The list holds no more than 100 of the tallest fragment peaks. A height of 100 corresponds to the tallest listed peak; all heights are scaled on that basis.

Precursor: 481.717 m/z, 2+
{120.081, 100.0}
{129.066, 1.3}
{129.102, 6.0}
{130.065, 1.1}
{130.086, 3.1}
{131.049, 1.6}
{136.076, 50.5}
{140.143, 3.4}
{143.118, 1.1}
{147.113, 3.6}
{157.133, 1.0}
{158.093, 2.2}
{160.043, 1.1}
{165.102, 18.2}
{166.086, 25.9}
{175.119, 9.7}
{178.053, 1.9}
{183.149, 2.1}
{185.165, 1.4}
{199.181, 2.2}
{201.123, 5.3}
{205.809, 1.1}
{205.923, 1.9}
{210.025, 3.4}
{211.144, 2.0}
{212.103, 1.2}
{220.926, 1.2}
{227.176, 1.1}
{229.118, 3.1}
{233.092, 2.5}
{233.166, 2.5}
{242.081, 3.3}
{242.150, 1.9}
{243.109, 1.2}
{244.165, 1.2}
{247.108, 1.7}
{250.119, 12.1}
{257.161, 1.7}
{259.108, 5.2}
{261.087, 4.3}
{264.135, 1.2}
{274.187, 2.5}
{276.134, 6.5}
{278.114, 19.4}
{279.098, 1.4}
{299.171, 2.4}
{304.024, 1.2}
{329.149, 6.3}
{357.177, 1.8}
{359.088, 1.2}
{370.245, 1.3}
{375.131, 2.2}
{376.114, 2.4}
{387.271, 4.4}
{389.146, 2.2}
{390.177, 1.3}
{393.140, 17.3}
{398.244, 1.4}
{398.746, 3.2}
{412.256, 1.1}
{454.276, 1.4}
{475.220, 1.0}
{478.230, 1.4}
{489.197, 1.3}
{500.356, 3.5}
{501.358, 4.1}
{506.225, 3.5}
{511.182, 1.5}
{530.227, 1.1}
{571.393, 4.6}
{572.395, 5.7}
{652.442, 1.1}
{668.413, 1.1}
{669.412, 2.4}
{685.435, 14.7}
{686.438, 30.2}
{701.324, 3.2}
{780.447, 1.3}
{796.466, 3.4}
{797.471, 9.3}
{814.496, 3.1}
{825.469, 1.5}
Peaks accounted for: 166.086 (y1 +F), 329.149 (y2 +Y), 278.114 (b2 +NY), 393.140 (b3 +D), 506.225 (b4 +I), 261.087 (b2-17), 375.131 (b3-18), 376.114 (b3-17), 489.197 (b4-17), 250.119 (a2), 478.230 (a4), 201.123 (internal-DI-28), 229.118 (internal-DI), 242.150 (internal-IQ), 279.098 (internal-YD), 357.177 (internal-DIQ), 120.081 (immonium F), 136.076 (immonium Y)
Match: NYDIQYF
Assignment confidence: strong
PTMs: none; Chemical formula: C46H59N9O14; Matched intensity: 55%; Backbone bonds with an ion: 5 of 6; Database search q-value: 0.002; Protein match: Arginase-2, mitochondrial (ARG2, P78540); Organism: Homo sapiens

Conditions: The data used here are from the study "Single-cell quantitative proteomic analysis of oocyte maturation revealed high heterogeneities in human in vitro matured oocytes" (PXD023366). The origin of the sample is Homo sapiens. Experimental condition: material: oocyte (single cell); time: germinal vesicle stage; treatment: none (immature). The proteins underwent trypsin digestion. Spectra from Q Exactive HF, fragmentation method HCD.